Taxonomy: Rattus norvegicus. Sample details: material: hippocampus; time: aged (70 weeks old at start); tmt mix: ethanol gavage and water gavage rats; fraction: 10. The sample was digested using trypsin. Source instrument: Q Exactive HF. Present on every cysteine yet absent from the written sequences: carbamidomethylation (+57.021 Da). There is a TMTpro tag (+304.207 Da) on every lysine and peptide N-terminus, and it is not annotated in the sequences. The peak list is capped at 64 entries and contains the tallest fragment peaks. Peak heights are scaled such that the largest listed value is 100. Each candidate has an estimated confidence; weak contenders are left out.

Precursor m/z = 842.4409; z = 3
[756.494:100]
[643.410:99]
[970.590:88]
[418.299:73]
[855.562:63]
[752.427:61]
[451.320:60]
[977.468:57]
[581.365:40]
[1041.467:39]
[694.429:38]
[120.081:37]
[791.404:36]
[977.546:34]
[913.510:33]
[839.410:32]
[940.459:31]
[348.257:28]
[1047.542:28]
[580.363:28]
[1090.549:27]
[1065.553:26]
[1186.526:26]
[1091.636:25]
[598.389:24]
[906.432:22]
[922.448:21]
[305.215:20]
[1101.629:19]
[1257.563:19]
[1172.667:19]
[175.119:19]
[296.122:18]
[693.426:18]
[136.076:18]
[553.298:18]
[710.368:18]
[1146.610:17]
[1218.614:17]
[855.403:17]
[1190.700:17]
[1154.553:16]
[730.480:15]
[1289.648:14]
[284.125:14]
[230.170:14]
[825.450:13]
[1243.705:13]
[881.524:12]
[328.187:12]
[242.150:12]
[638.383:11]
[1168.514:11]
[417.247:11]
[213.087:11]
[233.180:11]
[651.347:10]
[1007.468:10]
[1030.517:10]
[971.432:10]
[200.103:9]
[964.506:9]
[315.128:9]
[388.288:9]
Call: LPQLVDMAAQIADGM(+15.99)AYIER 99%
Molecular formula: C104[13C]7H182N26[15N]2O34S2
Precursor error: +0.7 ppm
Share of listed intensity explained: 49%
Protein's organism: Rattus norvegicus
Measured neutral mass: 2524.301 Da
Order not shown by the fragments: P2-Q3, A12-D13, G14-M15, A16-Y17, I18-E19
Fragment matches: {"756.494": "b(4)", "643.410": "b(3)", "970.590": "b(6)", "418.299": "b(1)", "855.562": "b(5)", "977.468": "y(9)-CH4SO", "1041.467": "y(9)", "791.404": "y(7)-CH4SO", "1090.549": "y(10)-CH4SO", "906.432": "y(8)-CH4SO", "305.215": "intact tag", "1101.629": "b(7)", "1172.667": "b(8)", "175.119": "y(1)", "136.076": "immonium Y", "553.298": "internal PQLVD", "1218.614": "y(11)-CH4SO", "855.403": "y(7)", "1154.553": "y(10)", "1289.648": "y(12)-CH4SO", "1243.705": "b(9)", "328.187": "internal LVD", "417.247": "y(3)", "651.347": "y(5)"}